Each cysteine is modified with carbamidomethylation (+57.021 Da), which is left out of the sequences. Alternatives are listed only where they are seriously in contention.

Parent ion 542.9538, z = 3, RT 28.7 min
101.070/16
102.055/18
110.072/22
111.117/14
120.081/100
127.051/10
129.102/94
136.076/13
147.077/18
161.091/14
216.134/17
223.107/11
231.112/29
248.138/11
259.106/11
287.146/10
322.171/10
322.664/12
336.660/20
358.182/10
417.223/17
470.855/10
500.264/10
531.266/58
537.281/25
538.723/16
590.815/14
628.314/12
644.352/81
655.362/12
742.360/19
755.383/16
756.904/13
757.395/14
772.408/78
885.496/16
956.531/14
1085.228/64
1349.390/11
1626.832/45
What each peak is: 110.072 is imm H, 120.081 is imm F, 147.077 is y1, 216.134 is internal KS, 417.223 is y3, 500.264 is internal FKSH, 531.266 is y4, 537.281 is p-NH3+++, 590.815 is y10++, 644.352 is y5, 742.360 is b7, 755.383 is y6-NH3, 756.904 is y13++, 772.408 is y6, 885.496 is y7, 956.531 is y8
Proposed peptide: NGFKSHALQLNNRQ
Confidence in the match: very high
Runners-up: none close
Chemical formula: C69H111N25O21
Matched intensity: 51%
Bond coverage: 9 of 13
Precursor neutral mass: 1625.840 Da

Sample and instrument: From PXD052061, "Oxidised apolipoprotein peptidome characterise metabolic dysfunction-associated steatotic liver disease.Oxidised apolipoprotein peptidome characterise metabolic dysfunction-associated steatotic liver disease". Sample species: Homo sapiens. Experimental condition: material: serum. The workflow contained no protease digestion step. The instrument was Q Exactive.